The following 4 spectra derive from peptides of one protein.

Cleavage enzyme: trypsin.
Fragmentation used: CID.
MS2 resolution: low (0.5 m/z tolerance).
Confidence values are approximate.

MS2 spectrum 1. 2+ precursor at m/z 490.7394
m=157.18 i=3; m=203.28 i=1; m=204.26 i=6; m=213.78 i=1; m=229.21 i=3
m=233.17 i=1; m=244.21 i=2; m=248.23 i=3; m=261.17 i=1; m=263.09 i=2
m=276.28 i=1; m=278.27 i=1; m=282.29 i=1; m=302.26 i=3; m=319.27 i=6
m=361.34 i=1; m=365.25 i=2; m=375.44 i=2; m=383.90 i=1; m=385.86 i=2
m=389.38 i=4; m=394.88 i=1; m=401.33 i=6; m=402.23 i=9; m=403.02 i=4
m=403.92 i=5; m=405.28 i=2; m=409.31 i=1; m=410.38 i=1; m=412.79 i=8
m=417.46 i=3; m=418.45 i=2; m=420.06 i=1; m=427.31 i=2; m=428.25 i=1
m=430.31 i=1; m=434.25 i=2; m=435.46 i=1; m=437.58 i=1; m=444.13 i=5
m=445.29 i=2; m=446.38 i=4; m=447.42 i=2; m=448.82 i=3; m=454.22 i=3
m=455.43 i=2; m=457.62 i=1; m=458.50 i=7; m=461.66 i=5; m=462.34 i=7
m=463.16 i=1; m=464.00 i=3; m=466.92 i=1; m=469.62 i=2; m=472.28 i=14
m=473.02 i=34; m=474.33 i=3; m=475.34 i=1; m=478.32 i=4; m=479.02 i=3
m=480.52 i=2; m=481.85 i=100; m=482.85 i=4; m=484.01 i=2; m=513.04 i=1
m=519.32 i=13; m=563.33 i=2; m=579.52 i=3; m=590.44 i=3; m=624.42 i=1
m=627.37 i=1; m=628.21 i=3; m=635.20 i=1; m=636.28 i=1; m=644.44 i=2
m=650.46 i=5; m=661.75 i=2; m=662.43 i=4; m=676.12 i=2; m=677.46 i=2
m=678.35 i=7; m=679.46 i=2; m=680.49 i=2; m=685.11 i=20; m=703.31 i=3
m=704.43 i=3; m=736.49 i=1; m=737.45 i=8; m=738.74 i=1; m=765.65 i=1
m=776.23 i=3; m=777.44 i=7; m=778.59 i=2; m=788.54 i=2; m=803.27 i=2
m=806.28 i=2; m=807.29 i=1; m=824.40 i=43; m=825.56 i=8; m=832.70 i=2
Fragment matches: 157.18: b2; 204.26: y2; 244.21: b3; 302.26: y3-17; 319.27: y3; 401.33: y4-17; 412.79: y8^2+; 462.34: b5; 463.16: b5 iso1; 481.85: precursor-18^2+; 519.32: y5; 563.33: b6; 644.44: b7-18; 650.46: y6; 662.43: b7; 737.45: y7; 777.44: b8; 778.59: b8 iso1; 824.40: y8; 825.56: y8 iso1
Peptide: GVSSMTVDGK
Confidence in the match: almost certain

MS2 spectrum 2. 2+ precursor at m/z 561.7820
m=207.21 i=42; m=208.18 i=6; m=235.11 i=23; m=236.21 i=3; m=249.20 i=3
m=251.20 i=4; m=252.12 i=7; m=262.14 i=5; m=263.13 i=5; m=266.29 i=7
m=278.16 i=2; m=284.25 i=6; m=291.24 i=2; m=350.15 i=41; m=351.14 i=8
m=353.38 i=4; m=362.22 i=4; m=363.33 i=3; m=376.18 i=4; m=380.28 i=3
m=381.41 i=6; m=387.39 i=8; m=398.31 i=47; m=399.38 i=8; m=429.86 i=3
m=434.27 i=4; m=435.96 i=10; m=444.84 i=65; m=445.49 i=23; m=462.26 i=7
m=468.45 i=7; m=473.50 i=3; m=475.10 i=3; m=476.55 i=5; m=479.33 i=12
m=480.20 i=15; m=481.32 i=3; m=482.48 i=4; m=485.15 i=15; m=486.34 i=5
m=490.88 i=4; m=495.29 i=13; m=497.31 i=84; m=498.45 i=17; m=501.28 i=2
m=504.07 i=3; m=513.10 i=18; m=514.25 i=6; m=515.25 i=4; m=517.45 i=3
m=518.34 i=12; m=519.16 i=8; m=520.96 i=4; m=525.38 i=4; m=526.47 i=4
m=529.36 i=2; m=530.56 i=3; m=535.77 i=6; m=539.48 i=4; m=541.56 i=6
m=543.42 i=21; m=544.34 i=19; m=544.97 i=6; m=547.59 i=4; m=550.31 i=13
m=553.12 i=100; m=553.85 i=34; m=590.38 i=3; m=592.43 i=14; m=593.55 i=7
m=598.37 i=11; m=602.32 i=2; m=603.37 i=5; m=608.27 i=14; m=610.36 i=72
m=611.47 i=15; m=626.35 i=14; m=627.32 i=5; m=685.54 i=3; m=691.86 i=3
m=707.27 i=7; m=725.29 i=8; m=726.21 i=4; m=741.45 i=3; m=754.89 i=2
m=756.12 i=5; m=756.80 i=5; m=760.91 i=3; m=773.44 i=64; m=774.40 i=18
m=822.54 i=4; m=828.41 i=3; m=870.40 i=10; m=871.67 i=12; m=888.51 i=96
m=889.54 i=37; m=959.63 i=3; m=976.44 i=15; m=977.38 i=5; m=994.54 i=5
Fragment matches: 207.21: a2; 235.11: b2; 284.25: y2; 350.15: b3; 351.14: b3 iso1; 387.39: y6^2+; 398.31: y3; 399.38: y3 iso1; 444.84: y7^2+; 479.33: y4-18; 495.29: b4-18; 497.31: y4; 498.45: y4 iso1; 513.10: b4; 514.25: b4 iso1; 518.34: y8^2+; 553.12: precursor-18^2+; 608.27: b5-18; 610.36: y5; 611.47: y5 iso1; 626.35: b5; 627.32: b5 iso1; 707.27: b6-18; 725.29: b6; 726.21: b6 iso1; 773.44: y6; 774.40: y6 iso1; 870.40: y7-18; 888.51: y7; 889.54: y7 iso1; 976.44: b8; 977.38: b8 iso1
Peptide: SFDYIVNHK
Confidence in the match: almost certain

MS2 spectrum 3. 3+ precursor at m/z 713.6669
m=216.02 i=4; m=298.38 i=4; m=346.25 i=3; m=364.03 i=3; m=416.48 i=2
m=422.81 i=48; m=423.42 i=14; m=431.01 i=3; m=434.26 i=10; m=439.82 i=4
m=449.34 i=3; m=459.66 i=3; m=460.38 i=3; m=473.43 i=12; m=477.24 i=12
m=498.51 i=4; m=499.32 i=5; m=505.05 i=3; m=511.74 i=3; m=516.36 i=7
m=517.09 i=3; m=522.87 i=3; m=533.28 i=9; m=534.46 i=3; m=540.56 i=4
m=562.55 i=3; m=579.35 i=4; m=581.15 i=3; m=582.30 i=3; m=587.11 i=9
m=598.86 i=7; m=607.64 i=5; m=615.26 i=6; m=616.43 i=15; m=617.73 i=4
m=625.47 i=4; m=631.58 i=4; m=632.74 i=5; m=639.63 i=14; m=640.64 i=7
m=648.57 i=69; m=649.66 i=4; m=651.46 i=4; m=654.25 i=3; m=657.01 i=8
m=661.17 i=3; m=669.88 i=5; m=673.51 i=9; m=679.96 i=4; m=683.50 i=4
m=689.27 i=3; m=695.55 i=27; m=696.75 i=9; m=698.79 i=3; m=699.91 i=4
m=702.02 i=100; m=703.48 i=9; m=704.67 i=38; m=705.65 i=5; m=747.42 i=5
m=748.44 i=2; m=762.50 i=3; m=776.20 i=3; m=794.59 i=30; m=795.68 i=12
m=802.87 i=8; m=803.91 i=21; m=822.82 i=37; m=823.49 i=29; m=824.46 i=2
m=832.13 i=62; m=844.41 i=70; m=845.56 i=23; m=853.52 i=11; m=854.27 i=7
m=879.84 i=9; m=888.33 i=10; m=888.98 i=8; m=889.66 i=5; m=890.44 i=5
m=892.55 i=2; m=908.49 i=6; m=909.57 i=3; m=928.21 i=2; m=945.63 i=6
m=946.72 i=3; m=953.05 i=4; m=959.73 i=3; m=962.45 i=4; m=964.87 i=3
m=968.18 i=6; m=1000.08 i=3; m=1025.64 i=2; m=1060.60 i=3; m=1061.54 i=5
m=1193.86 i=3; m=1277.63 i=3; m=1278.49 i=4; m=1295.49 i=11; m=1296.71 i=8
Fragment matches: 422.81: y8^2+; 434.26: y4; 473.43: y9^2+; 477.24: b4; 533.28: y5; 534.46: y5 iso1; 616.43: y12^2+; 648.57: b12^2+; 673.51: y13^2+; 747.42: y7; 748.44: y7 iso1; 832.13: y16^2+; 844.41: y8; 845.56: y8 iso1; 853.52: b16^2+; 888.33: y17^2+; 908.49: b8; 909.57: b8 iso1; 945.63: y9; 946.72: y9 iso1; 1060.60: y10; 1295.49: b12
Peptide: ESFLGPYNGNDTPDVVTEGK
Confidence in the match: almost certain

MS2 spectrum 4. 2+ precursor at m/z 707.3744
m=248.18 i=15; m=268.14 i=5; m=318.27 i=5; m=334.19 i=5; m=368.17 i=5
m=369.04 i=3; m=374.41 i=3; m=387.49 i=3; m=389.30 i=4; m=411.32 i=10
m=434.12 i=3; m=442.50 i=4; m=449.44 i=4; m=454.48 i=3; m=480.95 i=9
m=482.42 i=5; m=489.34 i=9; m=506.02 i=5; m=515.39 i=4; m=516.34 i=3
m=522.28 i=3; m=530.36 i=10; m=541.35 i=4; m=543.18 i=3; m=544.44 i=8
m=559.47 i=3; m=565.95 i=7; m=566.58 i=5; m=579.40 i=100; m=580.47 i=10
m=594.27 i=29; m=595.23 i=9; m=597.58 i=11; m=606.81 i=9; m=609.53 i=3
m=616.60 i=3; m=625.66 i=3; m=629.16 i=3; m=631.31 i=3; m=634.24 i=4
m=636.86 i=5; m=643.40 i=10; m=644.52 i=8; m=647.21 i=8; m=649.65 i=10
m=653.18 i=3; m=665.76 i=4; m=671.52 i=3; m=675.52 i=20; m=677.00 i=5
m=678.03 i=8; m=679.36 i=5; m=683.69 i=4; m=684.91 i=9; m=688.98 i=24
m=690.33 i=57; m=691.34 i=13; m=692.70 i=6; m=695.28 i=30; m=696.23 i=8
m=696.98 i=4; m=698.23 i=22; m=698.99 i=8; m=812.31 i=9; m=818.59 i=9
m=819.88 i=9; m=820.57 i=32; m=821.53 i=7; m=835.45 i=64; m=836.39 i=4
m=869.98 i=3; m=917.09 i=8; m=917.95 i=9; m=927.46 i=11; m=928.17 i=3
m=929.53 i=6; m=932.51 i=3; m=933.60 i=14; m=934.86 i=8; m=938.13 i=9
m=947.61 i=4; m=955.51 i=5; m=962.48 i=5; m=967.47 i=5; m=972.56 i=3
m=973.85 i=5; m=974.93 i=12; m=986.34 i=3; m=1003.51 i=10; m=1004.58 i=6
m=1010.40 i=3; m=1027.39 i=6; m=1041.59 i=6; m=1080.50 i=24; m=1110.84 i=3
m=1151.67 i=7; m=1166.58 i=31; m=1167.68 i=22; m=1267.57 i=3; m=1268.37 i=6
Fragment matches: 248.18: y2; 334.19: b3; 411.32: y3; 482.42: y4; 579.40: y5; 580.47: y5 iso1; 594.27: b5; 595.23: b5 iso1; 597.58: y10^2+; 690.33: y6-17 or b6-17; 698.23: precursor-18^2+; 820.57: y7; 821.53: y7 iso1; 835.45: b7; 836.39: b7 iso1; 932.51: b8; 933.60: y8; 1003.51: b9; 1004.58: b9 iso1; 1080.50: y9; 1166.58: b10; 1167.68: b10 iso1; 1267.57: b11
Peptide: YGIM(ox)ILQPAYTK
Confidence in the match: almost certain

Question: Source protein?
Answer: Cellobiose phosphorylase (SAMN02745229_03501, A0A1M6DC32, Butyrivibrio fibrisolvens).

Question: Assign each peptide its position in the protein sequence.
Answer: ESFLGPYNGNDTPDVVTEGK (210-229), SFDYIVNHK (460-468), YGIMILQPAYTK (618-629), GVSSMTVDGK (779-788).

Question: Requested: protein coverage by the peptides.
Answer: Of 811 residues, they cover 51 (6%).